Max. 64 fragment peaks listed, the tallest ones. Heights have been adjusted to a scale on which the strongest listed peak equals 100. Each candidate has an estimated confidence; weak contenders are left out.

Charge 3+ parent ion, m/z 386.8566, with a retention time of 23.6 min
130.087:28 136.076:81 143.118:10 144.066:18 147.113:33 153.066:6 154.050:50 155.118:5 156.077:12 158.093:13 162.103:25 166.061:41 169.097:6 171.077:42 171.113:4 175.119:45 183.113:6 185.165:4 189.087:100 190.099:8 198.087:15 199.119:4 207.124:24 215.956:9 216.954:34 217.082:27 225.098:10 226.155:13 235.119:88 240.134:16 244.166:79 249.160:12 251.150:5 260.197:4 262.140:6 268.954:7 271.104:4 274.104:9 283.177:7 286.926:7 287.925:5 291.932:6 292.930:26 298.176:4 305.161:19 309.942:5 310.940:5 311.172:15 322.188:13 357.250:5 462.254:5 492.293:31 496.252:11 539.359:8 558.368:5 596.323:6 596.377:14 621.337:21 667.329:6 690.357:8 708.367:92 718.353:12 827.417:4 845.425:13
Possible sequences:
- SEPHSEGLFR	confident
Theoretical neutral mass: 1157.5465 Da | Backbone bonds with an ion: 7 of 9 | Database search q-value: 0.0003 | From protein: Coagulation factor VII (F7, F7ABW7) | Protein positions: 433-442 | Precursor neutral mass: 1157.548 Da | Order not shown by the fragments: S1-E2, G7-L8
Peak labels:
130.087 28 ?
136.076 81 ?
143.118 10 ?
144.066 18 ?
147.113 33 ?
153.066 6 ?
154.050 50 ?
155.118 5 ?
156.077 12 ?
158.093 13 y1-NH3
162.103 25 ?
166.061 41 ?
169.097 6 ?
171.077 42 ?
171.113 4 ?
175.119 45 y1
183.113 6 ?
185.165 4 ?
189.087 100 a2
190.099 8 ?
198.087 15 ?
199.119 4 ?
207.124 24 ?
215.956 9 ?
216.954 34 ?
217.082 27 b2
225.098 10 ?
226.155 13 ?
235.119 88 ?
240.134 16 ?
244.166 79 ?
249.160 12 ?
251.150 5 ?
260.197 4 ?
262.140 6 ?
268.954 7 ?
271.104 4 ?
274.104 9 internal SEG
283.177 7 ?
286.926 7 ?
287.925 5 ?
291.932 6 ?
292.930 26 ?
298.176 4 ?
305.161 19 y2-NH3
309.942 5 ?
310.940 5 ?
311.172 15 y5^2
322.188 13 y2
357.250 5 ?
462.254 5 ?
492.293 31 y4
496.252 11 ?
539.359 8 ?
558.368 5 ?
596.323 6 ?
596.377 14 ?
621.337 21 y5
667.329 6 ?
690.357 8 y6-H2O
708.367 92 y6
718.353 12 ?
827.417 4 y7-H2O
845.425 13 y7

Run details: Taxon: Equus caballus. Recorded for this sample: material: synovial fluid; health: osteoarthritis; extract: ProteoMiner low-abundance protein enrichment, on-bead tryptic digest. Protease used: trypsin. The experiment used Q Exactive as its mass spectrometer.